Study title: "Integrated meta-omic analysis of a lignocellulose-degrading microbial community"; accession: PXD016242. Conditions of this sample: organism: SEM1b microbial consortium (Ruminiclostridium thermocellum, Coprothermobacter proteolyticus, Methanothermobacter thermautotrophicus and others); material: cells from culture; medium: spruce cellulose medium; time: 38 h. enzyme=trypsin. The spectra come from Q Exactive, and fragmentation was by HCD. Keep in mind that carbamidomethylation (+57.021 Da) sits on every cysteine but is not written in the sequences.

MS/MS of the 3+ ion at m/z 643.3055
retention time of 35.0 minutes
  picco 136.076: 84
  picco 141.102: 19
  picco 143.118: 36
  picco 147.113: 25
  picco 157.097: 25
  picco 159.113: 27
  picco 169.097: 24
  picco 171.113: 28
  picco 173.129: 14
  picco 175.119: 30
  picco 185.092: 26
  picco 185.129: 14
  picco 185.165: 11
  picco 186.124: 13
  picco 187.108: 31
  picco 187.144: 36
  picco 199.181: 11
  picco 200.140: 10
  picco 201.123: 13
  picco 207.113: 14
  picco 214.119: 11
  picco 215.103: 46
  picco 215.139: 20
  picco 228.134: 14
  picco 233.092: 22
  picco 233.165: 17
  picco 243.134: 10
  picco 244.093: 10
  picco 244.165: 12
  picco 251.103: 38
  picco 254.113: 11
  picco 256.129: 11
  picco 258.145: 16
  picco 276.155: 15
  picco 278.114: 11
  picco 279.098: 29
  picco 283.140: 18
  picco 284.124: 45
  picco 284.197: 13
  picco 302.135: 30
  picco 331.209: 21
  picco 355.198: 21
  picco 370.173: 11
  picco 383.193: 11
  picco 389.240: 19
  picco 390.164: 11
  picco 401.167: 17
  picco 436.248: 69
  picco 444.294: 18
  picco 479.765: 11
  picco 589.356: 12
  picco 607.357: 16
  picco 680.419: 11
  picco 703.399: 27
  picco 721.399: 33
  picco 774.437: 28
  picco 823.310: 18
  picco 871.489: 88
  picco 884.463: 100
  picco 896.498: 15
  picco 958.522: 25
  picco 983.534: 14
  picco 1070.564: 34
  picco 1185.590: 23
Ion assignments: 147.113 -> y1 | 276.155 -> y2 | 389.240 -> y3 | 589.356 -> y5 | 703.399 -> y6 | 774.437 -> y7 | 871.489 -> y8 | 436.248 -> y8 2+ | 958.522 -> y9 | 479.765 -> y9 2+ | 279.098 -> b2 | 823.310 -> b8 | 258.145 -> y2-H2O | 251.103 -> a2 | 256.129 -> int SPA | 283.140 -> int PAN | 370.173 -> int SPAN | 401.167 -> int PSSE | 136.076 -> immonium Y
First choice: YDPSSESGFSPANSILEK
Reliability: 99%
Formula: C84H126N20O32 | Calculated mass: 1926.8847 Da | Precursor mass error: +5.2 ppm | Explained intensity: 36% | Backbone bonds with an ion: 10 of 17 | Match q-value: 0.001 | Protein: Beta-glucosidase A (bglA, P26208) | Protein positions: 303-320 | Protein's organism: Acetivibrio thermocellus | Precursor neutral mass: 1926.895 Da | Order not fixed by the main ion series: Y1-D2, P3-G8, S14-I15
Probable co-eluting peptide: VDSVYNYLGVR (2+, m/z 642.84): 175.119 -> y1 | 215.103 -> b2 | 302.135 -> b3 | 331.209 -> y3 | 444.294 -> y4 | 607.357 -> y5 | 721.399 -> y6 | 884.463 -> y7 | 983.534 -> y8 | 1070.564 -> y9 | 1185.590 -> y10